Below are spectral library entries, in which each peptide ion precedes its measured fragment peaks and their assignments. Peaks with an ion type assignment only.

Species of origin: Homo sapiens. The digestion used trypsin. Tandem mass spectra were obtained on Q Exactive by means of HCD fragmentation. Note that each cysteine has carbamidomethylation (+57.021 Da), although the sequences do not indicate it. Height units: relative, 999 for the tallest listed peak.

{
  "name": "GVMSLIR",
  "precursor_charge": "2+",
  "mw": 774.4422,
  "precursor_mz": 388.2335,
  "ions": [[72.08, 236, "V immonium"], [86.10, 398, "L/I immonium"], [104.05, 456, "M immonium"], [129.10, 999, "a2"], [157.10, 227, "b2"], [173.13, 97, "int. SL-CO"], [175.12, 200, "y1"], [201.12, 48, "int. SL"], [271.18, 43, "y2-NH3"], [288.21, 59, "y2"], [401.29, 103, "y3"], [488.33, 404, "y4"], [619.37, 593, "y5"]]
}
Probability: 98%

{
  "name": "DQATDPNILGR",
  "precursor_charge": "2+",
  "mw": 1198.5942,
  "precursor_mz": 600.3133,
  "ions": [[84.05, 70, "Q-NH3 immonium"], [86.10, 221, "L/I immonium"], [88.04, 98, "a1"], [101.07, 95, "Q immonium"], [175.12, 97, "y1"], [216.10, 70, "a2"], [226.08, 98, "b2-H2O"], [227.07, 168, "b2-NH3"], [232.14, 100, "y2"], [244.10, 657, "b2"], [298.11, 48, "b3-NH3"], [315.13, 145, "b3"], [335.21, 37, "y6++"], [345.23, 118, "y3"], [669.41, 999, "y6"], [784.44, 177, "y7"], [885.49, 262, "y8"], [956.52, 397, "y9"]]
}
Probability: 99%